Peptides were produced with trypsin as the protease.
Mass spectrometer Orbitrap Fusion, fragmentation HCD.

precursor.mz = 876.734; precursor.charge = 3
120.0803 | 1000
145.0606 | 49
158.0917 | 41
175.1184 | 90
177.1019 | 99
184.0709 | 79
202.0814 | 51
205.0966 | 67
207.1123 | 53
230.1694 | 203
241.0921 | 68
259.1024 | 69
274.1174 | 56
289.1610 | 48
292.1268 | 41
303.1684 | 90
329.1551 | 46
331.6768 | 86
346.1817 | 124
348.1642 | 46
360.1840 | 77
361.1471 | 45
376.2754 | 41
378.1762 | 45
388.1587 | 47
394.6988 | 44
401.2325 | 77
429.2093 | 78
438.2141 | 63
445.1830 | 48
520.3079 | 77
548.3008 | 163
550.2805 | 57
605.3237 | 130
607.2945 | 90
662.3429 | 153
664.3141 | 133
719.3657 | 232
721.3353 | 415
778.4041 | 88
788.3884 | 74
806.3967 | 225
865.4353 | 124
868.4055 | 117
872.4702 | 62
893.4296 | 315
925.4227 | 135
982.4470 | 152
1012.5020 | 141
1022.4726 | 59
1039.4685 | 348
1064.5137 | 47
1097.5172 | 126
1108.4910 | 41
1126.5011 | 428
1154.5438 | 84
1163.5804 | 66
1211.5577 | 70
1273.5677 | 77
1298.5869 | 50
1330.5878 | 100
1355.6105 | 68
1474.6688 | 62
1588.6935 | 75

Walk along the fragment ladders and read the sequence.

Precursor m/z 876.734, charge 3+, neutral mass 2627.180 Da.

Take water plus a proton (19.018) as the start and read the y series from the C-terminus:
y1 175.1184: +156.1006 = R
y(n) 289.1610: +114.0426 = a gap consistent with N, or G + G
y(n) 346.1817: +57.0207 = G
y(n) 607.2945: +261.1128 = a gap that may be F + N (this step gives no order)
y(n) 664.3141: +57.0196 = G
y(n) 721.3353: +57.0212 = G
y(n) 868.4055: +147.0702 = F
y(n) 925.4227: +57.0172 = G
y(n) 982.4470: +57.0243 = G
y(n) 1039.4685: +57.0215 = G
y(n) 1126.5011: +87.0326 = S
y(n) 1273.5677: +147.0666 = F
y(n) 1330.5878: +57.0201 = G
y(n) 1588.6935: +258.1057 = unidentified residues
Intact peptide (MH+) less the final y ion: 1039.49 = unidentified residues

From the N-terminus, the b series, with one proton (1.007) as its origin:
b(n) 401.2325: +400.2252 = a gap that may be G + N, after taking off the terminal +229.16 (this step gives no order)
b(n) 548.3008: +147.0683 = F
b(n) 605.3237: +57.0229 = G
b(n) 662.3429: +57.0192 = G
b(n) 719.3657: +57.0228 = G
b(n) 806.3967: +87.0310 = S
b(n) 893.4296: +87.0329 = S
b(n) 1097.5172: +204.0876 = a gap that may be F + G (this step gives no order)
b(n) 1154.5438: +57.0266 = G
b(n) 1211.5577: +57.0139 = G
b(n) 1298.5869: +87.0292 = S
b(n) 1355.6105: +57.0236 = G

Between the cleavages of b 893.4296 and y 1588.6935, by the precursor mass: 147.07 = F
Between the cleavages of b 1097.5172 and y 1588.6935, by the precursor mass: 57.02 = G

These steps get as far as <400.2252>FGGGSSFGGGSGFSGGGFGG<261.1128>G<114.0426>R, leaving the gaps open.

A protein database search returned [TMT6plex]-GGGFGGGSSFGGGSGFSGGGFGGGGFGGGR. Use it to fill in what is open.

[TMT6plex]-GGG accounts for the 400.2252 gap (calc. 400.227).
GGF accounts for the 261.1128 gap (calc. 261.111).
GG accounts for the 114.0426 gap (calc. 114.043).
The whole peptide comes to 2627.174 Da, against 2627.180 measured.

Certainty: 0.99
Ions assigned:
* 120.0803 = immonium F
* 1126.5011 = y14
* 721.3353 = y9
* 1039.4685 = y13
* 893.4296 = b9
* 719.3657 = b7
* 806.3967 = b8
* 230.1694 = cleaved tag
* 548.3008 = b4
* 662.3429 = b6
* 982.4470 = y12
* 925.4227 = y11
* 664.3141 = y8
* 605.3237 = b5
* 1097.5172 = b11
* 346.1817 = y4
* 865.4353 = a9
* 868.4055 = y10
* 1330.5878 = y16
* 177.1019 = int. GF-CO
* 175.1184 = y1
* 607.2945 = y7
* 778.4041 = a8
* 1154.5438 = b12
* 184.0709 = int. GGS-H2O
* 401.2325 = b3
* 520.3079 = a4
* 1273.5677 = y15
* 1588.6935 = y20
* 788.3884 = b8-H2O
* 1211.5577 = b13
* 259.1024 = int. GGGS
* 1355.6105 = b15
* 205.0966 = int. GF
* 274.1174 = int. SFG-H2O
* 202.0814 = int. GGS
* 1298.5869 = b14
* 145.0606 = int. GS
* 289.1610 = y3
* 329.1551 = y4-NH3
* 158.0917 = y1-NH3
* 1108.4910 = y14-H2O
* 292.1268 = int. SFG